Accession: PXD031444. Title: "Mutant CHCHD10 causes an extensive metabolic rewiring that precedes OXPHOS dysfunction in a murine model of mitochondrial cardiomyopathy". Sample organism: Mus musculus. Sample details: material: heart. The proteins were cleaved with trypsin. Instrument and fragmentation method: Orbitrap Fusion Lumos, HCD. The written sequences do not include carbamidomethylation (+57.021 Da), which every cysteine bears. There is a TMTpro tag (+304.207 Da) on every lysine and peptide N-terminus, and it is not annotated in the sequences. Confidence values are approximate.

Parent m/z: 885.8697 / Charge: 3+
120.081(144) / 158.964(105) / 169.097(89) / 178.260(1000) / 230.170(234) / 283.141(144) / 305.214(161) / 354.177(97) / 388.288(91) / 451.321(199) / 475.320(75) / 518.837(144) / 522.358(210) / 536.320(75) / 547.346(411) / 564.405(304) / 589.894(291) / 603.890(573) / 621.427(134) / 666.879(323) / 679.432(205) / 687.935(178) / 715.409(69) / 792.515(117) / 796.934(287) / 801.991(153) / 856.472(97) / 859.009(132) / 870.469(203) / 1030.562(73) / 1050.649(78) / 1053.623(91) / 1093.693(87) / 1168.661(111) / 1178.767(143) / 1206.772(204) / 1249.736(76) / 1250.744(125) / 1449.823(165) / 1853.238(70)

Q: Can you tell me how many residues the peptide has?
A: 16 amino acid residues.

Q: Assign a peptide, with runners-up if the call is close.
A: GLKEGIPALDNFLDKL
Estimated probability: 99%
Also possible: n/a

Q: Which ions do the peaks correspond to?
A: 120.081 = F immonium | 169.097 = internal PA | 305.214 = tag ion | 475.320 = b2 | 518.837 = b4++ | 547.346 = b5++ | 564.405 = y2 | 603.890 = b6++ | 679.432 = y3 | 687.935 = b8++ | 792.515 = y4 | 801.991 = b10++ | 859.009 = b11++ | 1053.623 = y6 | 1093.693 = b5 | 1168.661 = y7 | 1206.772 = b6 | 1449.823 = y10

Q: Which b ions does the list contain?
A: b2, b4, b5, b6, b8, b10 and b11.

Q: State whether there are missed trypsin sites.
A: Yes, 2; the enzyme did not cut after K3 and K15.

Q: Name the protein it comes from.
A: Elongation factor 2 (Eef2, P58252), residues 843 to 858.

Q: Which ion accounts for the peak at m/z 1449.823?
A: What appears at m/z 1449.823 is y10, namely the last 10 residues (PALDNFLDKL), charge 1+.